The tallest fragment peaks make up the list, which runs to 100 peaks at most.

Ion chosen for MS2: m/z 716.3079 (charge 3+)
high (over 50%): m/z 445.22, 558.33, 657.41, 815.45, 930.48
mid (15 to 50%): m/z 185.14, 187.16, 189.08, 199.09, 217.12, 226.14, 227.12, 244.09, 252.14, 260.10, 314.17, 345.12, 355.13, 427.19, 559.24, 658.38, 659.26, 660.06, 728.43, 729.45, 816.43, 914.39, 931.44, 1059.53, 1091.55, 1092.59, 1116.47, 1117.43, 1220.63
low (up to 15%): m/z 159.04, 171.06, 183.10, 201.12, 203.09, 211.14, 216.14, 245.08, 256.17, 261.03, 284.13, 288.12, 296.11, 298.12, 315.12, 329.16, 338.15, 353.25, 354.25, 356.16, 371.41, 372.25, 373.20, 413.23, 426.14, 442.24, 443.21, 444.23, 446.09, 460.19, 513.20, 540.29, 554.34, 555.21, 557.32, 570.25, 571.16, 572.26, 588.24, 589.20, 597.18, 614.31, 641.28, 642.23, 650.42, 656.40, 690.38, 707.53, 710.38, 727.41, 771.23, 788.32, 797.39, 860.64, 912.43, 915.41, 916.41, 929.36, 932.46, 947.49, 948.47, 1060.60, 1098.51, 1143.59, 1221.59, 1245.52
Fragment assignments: y1 = 185.14 | y2 = 314.17 | y3 = 445.22 | y4 = 558.33 | y5 = 657.41 | y5(2+) = 329.16 | y6 = 728.43 | y7 = 815.45 | y8 = 930.48 | y9 = 1059.53 | y10 = 1116.47 | y11 = 1245.52 | b2 = 217.12 | b3 = 345.12 | b4 = 460.19 | b5 = 588.24 | b6 = 659.26 | b7 = 788.32 | y3-H2O = 427.19 | y4-H2O = 540.29 | y7-H2O = 797.39 | y8-H2O = 912.43 | y11-H2O(2+) = 614.31 | b2-H2O = 199.09 | b5-H2O = 570.25 | b6-H2O = 641.28 | a2 = 189.08 | y3 13C = 446.09 | y4 13C = 559.24 | y5 13C = 658.38 | y6 13C = 729.45 | y7 13C = 816.43 | y8 13C = 931.44 | y9 13C = 1060.60 | y10 13C = 1117.43
Peptide matches:
1) SEQDQAENEGEDSAVLMER(+10.01) (99%)
Modifications: a heavy SILAC label on R19; Calculated monoisotopic mass: 2145.8996 Da; Share of listed intensity explained: 54%; Bond coverage: 17 of 18; Observed mass: 2145.902 Da; Residues whose order the peaks leave open: S1-E2

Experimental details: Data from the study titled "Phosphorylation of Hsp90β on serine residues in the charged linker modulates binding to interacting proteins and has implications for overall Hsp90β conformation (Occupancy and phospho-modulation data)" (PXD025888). The biological source of the sample is Homo sapiens. The measurements were made on Orbitrap Fusion. The fragment scans are low resolution (about ±0.5 m/z).